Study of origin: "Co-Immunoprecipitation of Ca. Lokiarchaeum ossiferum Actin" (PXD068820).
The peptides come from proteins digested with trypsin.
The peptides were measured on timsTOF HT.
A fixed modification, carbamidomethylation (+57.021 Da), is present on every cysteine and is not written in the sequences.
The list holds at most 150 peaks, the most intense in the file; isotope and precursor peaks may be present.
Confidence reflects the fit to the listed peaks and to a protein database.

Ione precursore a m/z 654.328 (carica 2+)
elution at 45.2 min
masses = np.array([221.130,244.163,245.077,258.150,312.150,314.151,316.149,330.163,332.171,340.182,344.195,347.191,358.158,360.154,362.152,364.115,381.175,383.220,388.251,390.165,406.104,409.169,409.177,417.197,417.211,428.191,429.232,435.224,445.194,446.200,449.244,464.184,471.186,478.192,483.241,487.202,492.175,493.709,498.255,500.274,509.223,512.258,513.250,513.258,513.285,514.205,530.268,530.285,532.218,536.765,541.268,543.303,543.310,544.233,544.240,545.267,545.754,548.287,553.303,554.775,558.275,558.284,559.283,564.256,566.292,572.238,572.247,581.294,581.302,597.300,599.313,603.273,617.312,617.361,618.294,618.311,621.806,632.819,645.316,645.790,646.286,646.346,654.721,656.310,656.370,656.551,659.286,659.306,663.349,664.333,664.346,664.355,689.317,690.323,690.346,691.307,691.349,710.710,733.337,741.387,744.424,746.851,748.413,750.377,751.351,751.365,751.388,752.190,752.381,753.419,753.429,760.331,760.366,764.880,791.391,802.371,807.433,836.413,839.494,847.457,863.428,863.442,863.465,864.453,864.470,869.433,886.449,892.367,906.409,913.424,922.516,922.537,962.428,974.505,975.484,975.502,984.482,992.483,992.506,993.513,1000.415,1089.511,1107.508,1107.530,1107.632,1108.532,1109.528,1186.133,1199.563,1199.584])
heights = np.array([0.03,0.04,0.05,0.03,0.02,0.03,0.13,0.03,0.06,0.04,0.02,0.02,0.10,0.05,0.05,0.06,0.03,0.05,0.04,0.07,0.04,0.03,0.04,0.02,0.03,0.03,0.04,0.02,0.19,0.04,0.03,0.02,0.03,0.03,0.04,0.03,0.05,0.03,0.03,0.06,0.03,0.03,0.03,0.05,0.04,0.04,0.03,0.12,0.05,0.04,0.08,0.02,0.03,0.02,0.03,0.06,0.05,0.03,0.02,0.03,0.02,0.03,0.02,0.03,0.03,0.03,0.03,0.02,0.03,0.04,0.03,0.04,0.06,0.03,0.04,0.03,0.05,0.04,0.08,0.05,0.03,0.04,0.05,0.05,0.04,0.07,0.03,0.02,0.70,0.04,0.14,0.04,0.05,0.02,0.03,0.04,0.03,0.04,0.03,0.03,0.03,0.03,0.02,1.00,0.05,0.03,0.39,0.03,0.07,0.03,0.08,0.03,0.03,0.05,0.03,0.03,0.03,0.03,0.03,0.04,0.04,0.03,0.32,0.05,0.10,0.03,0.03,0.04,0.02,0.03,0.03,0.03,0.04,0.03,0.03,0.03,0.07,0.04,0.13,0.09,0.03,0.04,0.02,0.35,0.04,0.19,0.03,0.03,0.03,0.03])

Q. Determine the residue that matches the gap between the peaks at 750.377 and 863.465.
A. The gap equals 113.088 and corresponds to leucine or isoleucine (L/I), which has a residue mass of 113.084.

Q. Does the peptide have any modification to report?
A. None to report.

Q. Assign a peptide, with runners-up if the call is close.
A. SLDELSPYLDR
How sure: confident

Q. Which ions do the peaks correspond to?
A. 750.377 (y6) | 663.349 (y5) | 1107.530 (y9) | 863.465 (y7) | 445.194 (b4) | 1108.532 (y9 isotope) | 664.346 (y5 isotope) | 992.506 (y8) | 316.149 (b3) | 530.285 (a5) | 864.470 (y7 isotope) | 993.513 (y8 isotope) | 645.316 (b6) | 617.312 (a6) | 545.267 (y9-H2O++) | 332.171 (y5++) | 245.077 (internal DE) | 545.754 (y9-NH3++) | 446.200 (b4 isotope) | 664.355 (y5 isotope) | 1089.511 (y9-H2O) | 618.311 (a6 isotope) | 1109.528 (y9 2nd isotope) | 558.284 (b5) | 974.505 (y8-H2O) | 975.484 (y8-NH3) | 566.292 (y4) | 975.502 (y8-H2O isotope) | 548.287 (y4-H2O) | 559.283 (b5 isotope) | 417.197 (a4)

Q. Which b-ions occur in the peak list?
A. b3, b4, b5 and b6.

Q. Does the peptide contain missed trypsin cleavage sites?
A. None present.

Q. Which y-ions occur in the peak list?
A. y4, y5, y6, y7, y8 and y9.

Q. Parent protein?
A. Phospholipase D-like domain-containing protein (NEF87_000212, A0ABY6HNF3), residues 73 to 83.